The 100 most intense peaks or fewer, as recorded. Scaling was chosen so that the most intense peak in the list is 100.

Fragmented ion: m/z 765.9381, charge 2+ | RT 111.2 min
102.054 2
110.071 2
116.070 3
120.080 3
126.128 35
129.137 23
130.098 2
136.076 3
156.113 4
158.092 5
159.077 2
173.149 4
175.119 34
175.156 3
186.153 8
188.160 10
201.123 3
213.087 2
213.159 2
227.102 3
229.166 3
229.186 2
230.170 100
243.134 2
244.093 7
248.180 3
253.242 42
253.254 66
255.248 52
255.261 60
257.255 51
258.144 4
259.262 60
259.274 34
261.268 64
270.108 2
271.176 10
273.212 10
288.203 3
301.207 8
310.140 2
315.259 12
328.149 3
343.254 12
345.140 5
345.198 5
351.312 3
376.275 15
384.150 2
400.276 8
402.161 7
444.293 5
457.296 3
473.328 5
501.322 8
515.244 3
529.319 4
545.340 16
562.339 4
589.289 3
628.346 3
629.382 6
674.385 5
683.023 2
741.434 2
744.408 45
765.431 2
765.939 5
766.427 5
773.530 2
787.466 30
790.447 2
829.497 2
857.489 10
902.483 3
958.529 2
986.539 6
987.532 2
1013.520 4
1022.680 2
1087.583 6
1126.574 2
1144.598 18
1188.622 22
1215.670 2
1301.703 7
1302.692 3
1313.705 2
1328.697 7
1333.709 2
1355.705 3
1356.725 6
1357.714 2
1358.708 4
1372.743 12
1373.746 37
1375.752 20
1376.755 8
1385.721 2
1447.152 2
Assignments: y1 +R (175.119); y2 +I (288.203); y4 +GV (444.293); y5 +T (545.340); y6 +E (674.385); y7 +I (787.466); y11 (1188.622); b1 +[TMT6plex]-L (343.254); b2 +G (400.276); b3 +T (501.322); b4 +Q (629.382); b5 +D (744.408); b6 +I (857.489); b7 +E (986.539); b8 +T (1087.583); b9 +G (1144.598); y1-NH3 (158.092); y2-NH3 (271.176); y9-NH3 (1013.520); a1 (315.259); a3 (473.328); a6 (829.497); precursor^2 (765.939); int(TGV) (258.144); int(TQD) (345.140); int(GTQD) (402.161); Imm-E (102.054); cleaved tag (230.170); reporter ion (126.128); reporter ion (129.137)
Peptide candidates: {"[TMT6plex]-LGTQDIETGVIR": "99%"}
Modified residues: a TMT 6/10/11-plex tag on the N-terminus
Chemical formula: C63[13C]4H116N17[15N]O22
Error: +0.0 ppm
Explained intensity: 39%
Protein match: GDT1 family protein (MGAL_10B071659, A0A8B6C8P4)
Protein's organism: Mytilus galloprovincialis
Observed mass: 1529.862 Da
Stretches of unproven order: none

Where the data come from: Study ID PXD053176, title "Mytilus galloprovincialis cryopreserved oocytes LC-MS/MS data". This one is from Mytilus galloprovincialis. The sample: material: oocytes; multiplexed conditions: seawater control, DMSO 1.5 M, ethylene glycol 1.5 M, each cryoprotectant with flash freezing or monitored slow freezing; fraction: 3. Digestion was done with trypsin. Recorded on LTQ Orbitrap Elite.